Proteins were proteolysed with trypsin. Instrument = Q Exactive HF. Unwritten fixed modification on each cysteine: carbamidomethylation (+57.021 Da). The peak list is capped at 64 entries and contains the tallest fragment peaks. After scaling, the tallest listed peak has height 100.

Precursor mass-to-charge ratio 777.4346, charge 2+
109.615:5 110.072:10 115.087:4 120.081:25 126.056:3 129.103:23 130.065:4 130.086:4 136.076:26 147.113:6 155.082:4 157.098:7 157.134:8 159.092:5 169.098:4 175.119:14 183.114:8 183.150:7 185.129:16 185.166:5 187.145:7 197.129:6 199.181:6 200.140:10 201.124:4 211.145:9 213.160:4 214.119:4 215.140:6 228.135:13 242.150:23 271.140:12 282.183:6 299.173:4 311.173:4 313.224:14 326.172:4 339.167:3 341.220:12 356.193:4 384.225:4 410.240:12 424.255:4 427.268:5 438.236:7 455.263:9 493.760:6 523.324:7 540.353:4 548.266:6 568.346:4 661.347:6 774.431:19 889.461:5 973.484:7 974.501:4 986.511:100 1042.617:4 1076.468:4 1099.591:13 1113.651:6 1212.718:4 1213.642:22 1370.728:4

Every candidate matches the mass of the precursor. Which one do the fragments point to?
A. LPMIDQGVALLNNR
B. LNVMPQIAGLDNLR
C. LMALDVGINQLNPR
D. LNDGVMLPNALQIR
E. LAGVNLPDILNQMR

Choice E (LAGVNLPDILNQMR). b and y ions matched in the spectrum: 4 for A, 2 for B, 1 for C, 2 for D and 14 for E.

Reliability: 0.99
Peak assignments:
internal-GV-CO 129.10
internal-GV 157.10
a2 157.13
y1 175.12
internal-LP-CO 183.15
b2 185.13
internal-NL-CO 200.14
internal-LP 211.15
internal-VN 214.12
internal-NL 228.14
b3 242.15
internal-GVN 271.14
a4 313.22
internal-LPD 326.17
b4 341.22
internal-LNQ 356.19
internal-GVNL 384.23
internal-VNLP 424.26
a5 427.27
b5-NH3 438.24
b5 455.26
y8++ 493.76
a6 540.35
y4 548.27
b6 568.35
y5 661.35
y6 774.43
y7 889.46
y8 986.51
y9 1099.59
y10 1213.64